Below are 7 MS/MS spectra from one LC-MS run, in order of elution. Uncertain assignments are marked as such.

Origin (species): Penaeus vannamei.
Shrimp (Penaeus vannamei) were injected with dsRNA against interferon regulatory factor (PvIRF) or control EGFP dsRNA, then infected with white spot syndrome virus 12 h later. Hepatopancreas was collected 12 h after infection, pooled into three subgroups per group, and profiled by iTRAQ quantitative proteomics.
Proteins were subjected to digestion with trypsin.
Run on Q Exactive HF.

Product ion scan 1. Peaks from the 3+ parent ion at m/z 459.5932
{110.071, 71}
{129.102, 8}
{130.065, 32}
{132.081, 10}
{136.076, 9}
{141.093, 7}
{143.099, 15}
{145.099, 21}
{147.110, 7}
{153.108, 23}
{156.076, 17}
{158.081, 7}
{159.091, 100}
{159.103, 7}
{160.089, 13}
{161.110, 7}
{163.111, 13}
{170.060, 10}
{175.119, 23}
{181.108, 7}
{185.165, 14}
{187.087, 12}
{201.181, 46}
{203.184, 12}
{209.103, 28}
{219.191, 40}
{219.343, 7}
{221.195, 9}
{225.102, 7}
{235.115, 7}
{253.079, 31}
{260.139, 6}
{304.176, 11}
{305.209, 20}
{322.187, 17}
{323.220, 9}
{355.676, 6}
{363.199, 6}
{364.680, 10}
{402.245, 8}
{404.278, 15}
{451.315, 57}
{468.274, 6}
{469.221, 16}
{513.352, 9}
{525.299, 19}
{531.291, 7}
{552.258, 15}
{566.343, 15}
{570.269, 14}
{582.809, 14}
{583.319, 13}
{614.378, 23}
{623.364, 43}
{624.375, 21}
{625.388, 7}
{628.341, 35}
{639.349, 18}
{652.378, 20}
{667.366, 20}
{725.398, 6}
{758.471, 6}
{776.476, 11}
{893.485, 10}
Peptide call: VLDRPAPPENLR 99%
Theoretical neutral mass: 1375.7572 Da
Intensity explained: 16%
Bonds covered: 9 of 11
Organism: Penaeus vannamei
Annotated peaks:
175.119 → y1
185.165 → a2
363.199 → y6^2
402.245 → y3
525.299 → y9^2
531.291 → y4
582.809 → y10^2
628.341 → y5
639.349 → y11^2
652.378 → b6
725.398 → y6
893.485 → y8

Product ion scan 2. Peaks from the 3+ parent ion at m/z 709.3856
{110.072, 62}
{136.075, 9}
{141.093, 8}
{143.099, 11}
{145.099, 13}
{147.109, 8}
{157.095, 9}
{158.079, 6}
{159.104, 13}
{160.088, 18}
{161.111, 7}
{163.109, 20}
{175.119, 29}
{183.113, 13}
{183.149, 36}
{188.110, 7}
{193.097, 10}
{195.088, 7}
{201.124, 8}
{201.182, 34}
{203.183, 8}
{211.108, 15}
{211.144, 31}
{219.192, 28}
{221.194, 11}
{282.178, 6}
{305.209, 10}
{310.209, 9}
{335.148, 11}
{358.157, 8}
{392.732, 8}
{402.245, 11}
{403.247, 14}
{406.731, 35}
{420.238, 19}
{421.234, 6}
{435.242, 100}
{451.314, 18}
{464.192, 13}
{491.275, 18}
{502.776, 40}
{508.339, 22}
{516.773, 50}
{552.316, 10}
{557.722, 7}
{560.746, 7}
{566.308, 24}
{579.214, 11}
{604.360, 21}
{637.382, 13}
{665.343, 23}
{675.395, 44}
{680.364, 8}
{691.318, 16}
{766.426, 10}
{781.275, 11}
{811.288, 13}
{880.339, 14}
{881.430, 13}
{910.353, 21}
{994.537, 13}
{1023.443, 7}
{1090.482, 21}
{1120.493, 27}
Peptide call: [+304.2054]-DAIAHGYVIDEEGK[+304.2054] at M+1 99%
Theoretical neutral mass: 2124.1313 Da
Intensity explained: 41%
Bonds covered: 12 of 13
Organism: Penaeus vannamei
Annotated peaks:
110.072 → imm(H)
136.075 → imm(Y)
195.088 → HG internal
406.731 → b5^2
420.238 → b1
435.242 → b6^2
451.314 → y1
491.275 → b2
508.339 → y2
516.773 → b7^2
566.308 → b8^2
604.360 → b3
637.382 → y3
675.395 → b4
680.364 → b10^2
766.426 → y4
994.537 → y6

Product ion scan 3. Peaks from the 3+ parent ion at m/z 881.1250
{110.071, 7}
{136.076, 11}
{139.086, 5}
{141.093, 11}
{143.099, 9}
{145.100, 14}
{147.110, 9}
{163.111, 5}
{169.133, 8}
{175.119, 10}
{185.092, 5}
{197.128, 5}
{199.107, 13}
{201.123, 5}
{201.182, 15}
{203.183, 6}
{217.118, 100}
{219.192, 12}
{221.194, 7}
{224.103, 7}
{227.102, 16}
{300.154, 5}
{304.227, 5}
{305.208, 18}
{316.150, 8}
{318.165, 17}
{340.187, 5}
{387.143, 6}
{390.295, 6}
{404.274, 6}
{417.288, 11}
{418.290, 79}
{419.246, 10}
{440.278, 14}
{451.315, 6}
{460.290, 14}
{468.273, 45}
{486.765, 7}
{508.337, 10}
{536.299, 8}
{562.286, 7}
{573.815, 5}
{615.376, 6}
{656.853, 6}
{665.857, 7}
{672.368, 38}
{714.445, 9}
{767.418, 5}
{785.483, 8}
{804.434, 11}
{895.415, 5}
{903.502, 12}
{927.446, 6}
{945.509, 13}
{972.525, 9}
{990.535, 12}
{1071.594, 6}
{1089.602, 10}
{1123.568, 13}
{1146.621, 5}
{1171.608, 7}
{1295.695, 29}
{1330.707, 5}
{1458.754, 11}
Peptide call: [+304.2054]-NPVVAC[+57.0215]PEIYAPVC[+57.0215]GSDGK[+304.2054] 90%
Theoretical neutral mass: 2640.3501 Da
Intensity explained: 12%
Bonds covered: 10 of 18
Organism: Penaeus vannamei
Cleavage: one end was not made by the enzyme
Annotated peaks:
136.076 → imm(Y)
451.315 → y1
508.337 → y2
562.286 → y8^2
615.376 → b3
714.445 → b4
767.418 → y5
785.483 → b5
927.446 → y6
945.509 → b6
1123.568 → y8
1171.608 → b8

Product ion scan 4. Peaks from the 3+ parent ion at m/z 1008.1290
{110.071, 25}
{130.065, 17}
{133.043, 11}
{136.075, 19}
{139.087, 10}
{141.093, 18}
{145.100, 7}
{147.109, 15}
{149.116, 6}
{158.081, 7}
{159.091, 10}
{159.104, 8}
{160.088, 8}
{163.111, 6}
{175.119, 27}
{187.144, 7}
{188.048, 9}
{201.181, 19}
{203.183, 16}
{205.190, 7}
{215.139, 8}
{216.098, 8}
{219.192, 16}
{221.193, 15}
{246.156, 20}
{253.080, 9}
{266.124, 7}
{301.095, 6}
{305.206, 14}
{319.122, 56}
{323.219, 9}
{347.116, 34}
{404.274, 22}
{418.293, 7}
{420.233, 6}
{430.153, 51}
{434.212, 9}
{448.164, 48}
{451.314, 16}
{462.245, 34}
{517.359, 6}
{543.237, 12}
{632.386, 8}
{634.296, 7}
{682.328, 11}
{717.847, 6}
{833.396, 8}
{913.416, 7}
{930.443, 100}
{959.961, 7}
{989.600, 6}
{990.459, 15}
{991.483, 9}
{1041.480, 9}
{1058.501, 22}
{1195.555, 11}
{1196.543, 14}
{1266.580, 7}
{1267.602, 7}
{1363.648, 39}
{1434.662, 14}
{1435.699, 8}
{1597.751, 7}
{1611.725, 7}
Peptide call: C[+57.0215]WTLASQQETGYYAPAHQPGAAGDWTR 99%
Theoretical neutral mass: 3021.3464 Da
Intensity explained: 59%
Bonds covered: 12 of 26
Annotated peaks:
110.071 → imm(H)
133.043 → a1
136.075 → imm(Y)
159.091 → imm(W)
175.119 → y1
187.144 → TL-28 internal
215.139 → TL internal
216.098 → SQ internal
266.124 → HQ internal
319.122 → a2
347.116 → b2
430.153 → b3-18
434.212 → PAHQ internal
448.164 → b3
462.245 → y3
543.237 → b4-18
634.296 → y5
682.328 → y13^2
717.847 → y14^2
833.396 → y8
913.416 → y9-17
930.443 → y9
1041.480 → y10-17
1058.501 → y10
1195.555 → y11
1363.648 → y13
1597.751 → y15

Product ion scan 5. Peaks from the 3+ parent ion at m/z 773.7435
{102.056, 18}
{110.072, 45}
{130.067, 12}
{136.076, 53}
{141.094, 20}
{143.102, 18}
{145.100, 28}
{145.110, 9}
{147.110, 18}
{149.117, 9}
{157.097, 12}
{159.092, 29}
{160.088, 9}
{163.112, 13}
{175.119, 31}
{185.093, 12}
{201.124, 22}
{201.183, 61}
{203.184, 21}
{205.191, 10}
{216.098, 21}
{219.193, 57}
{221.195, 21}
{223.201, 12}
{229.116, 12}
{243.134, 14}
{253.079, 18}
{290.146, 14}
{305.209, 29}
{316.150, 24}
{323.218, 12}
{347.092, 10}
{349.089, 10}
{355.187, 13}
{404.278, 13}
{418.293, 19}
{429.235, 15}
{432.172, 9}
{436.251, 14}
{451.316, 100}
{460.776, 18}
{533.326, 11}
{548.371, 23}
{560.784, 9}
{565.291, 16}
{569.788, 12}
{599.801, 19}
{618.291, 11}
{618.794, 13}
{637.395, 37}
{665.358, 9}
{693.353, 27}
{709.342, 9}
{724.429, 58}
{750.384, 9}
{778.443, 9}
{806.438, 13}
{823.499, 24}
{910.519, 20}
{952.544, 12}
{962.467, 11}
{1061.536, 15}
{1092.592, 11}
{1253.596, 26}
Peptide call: [+304.2054]-M[+15.9949]EQLTNTDLEVSWK[+304.2054] at M+1 99%
Theoretical neutral mass: 2317.2085 Da
Intensity explained: 31%
Bonds covered: 7 of 13
Organism: Penaeus vannamei
Annotated peaks:
102.056 → imm(E)
159.092 → imm(W)
305.209 → cleaved tag
316.150 → EVS internal
429.235 → LEVS internal
432.172 → TNTD internal
451.316 → y1
533.326 → y6^2
637.395 → y2
709.342 → b3
724.429 → y3
823.499 → y4
952.544 → y5
1253.596 → b8

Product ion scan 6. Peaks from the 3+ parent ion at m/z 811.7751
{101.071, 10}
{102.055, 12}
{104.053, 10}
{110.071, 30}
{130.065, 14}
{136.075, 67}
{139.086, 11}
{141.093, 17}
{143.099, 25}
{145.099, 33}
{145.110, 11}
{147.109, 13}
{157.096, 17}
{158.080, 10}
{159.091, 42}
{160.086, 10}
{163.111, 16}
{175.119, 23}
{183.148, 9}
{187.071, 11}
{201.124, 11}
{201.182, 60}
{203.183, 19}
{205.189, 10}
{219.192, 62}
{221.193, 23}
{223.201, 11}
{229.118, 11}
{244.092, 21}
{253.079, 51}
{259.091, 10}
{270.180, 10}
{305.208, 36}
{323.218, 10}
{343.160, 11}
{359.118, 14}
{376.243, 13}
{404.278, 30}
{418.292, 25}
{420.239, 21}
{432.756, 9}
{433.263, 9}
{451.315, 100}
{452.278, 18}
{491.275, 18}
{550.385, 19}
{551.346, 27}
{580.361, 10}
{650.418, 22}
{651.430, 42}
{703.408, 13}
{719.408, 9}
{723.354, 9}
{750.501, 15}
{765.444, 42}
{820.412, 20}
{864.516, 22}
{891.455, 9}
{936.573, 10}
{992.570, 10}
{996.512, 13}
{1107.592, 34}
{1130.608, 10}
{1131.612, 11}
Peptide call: [+304.2054]-FVVDVQDFAN[+0.9840]GGEVTVK[+304.2054] 80% / [+304.2054]-FVVDVQDFANGGEVTVK[+304.2054] at M+1 10%
The 1 Da shift has two readings: isotope or deamidation.
Organism: Penaeus vannamei
Annotated peaks (first sequence):
101.071 → imm(Q)
102.055 → imm(E)
244.092 → AN[+0.9840]G internal
343.160 → DVQ internal
359.118 → N[+0.9840]GGE internal
451.315 → y1
452.278 → b1
550.385 → y2
551.346 → b2
650.418 → b3
651.430 → y3
750.501 → y4
765.444 → b4
864.516 → b5
936.573 → y6
992.570 → b6
1107.592 → b7

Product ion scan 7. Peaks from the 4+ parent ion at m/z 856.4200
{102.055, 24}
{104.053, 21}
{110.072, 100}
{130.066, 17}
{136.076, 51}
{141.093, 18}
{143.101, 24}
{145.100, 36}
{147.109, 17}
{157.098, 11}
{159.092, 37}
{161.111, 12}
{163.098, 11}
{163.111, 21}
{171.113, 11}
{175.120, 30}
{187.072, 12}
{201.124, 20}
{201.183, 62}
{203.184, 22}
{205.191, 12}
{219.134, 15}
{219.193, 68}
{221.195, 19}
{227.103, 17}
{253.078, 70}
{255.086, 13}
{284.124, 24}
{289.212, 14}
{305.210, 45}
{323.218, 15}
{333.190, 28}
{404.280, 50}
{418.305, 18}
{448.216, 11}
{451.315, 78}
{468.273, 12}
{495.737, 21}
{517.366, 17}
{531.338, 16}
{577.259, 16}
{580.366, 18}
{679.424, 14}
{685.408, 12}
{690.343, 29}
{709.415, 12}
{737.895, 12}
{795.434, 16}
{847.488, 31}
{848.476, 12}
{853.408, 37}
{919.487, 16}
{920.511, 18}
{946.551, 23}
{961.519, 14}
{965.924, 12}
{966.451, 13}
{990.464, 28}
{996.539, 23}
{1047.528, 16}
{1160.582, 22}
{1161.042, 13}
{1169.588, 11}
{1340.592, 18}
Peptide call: [+304.2054]-VIGTGDVLSESMHDNAMEQIHYLEDASR at M+1 80% / [+304.2054]-VIGTGDVLSESMHDN[+0.9840]AMEQIHYLEDASR 5%
The 1 Da shift has two readings: isotope or deamidation.
Annotated peaks (first sequence):
102.055 → imm(E)
104.053 → imm(M)
110.072 → imm(H)
136.076 → imm(Y)
175.120 → y1
333.190 → y3
404.280 → b1
448.216 → y4
495.737 → y8^2
517.366 → b2
577.259 → y5
690.343 → y6
847.488 → b6
853.408 → y7
946.551 → b7
990.464 → y8